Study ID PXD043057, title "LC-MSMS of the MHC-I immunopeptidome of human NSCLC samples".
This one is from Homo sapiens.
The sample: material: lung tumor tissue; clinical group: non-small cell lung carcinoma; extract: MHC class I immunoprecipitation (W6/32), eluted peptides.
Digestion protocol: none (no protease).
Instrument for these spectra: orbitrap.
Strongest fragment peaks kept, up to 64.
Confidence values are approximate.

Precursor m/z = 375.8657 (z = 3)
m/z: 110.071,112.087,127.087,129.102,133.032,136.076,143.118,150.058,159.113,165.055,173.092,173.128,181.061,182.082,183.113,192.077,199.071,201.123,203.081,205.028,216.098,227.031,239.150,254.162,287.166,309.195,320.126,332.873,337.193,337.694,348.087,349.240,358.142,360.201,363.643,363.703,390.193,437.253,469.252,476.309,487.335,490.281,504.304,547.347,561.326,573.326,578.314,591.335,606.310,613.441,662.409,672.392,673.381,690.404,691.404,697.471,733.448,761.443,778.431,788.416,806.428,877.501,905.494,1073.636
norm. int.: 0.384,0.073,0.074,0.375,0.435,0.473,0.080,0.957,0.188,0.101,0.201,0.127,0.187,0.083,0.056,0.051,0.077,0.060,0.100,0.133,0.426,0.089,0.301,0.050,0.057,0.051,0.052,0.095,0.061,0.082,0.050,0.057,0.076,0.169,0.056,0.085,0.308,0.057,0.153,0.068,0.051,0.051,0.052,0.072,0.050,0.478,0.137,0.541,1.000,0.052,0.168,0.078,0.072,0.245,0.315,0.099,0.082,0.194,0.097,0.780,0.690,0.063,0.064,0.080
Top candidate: SQPRHISVAM
Probability correct: 0.99
PTMs: none
Formula: C47H80N16O14S
Precursor error: -0.7 ppm
Explained intensity: 49%
Source protein: Beta-1,4-galactosyltransferase 1 (B4GALT1, P15291)
Position in protein: 264-273
Stretches of unproven order: S1-Q2, P3-R4
Fragment annotation:
m/z 150.058: y1
m/z 216.098: b2
m/z 469.252: b4
m/z 606.310: b5
m/z 360.201: b6²⁺
m/z 806.428: b7
m/z 905.494: b8
m/z 199.071: b2-NH3
m/z 788.416: b7-H2O
m/z 578.314: a5
m/z 778.431: a7
m/z 877.501: a8
m/z 437.253: int(HISV)
m/z 504.304: int(PRHI)
m/z 591.335: int(PRHIS)
m/z 690.404: int(PRHISV)
m/z 110.071: H immonium
m/z 112.087: R-NH3 immonium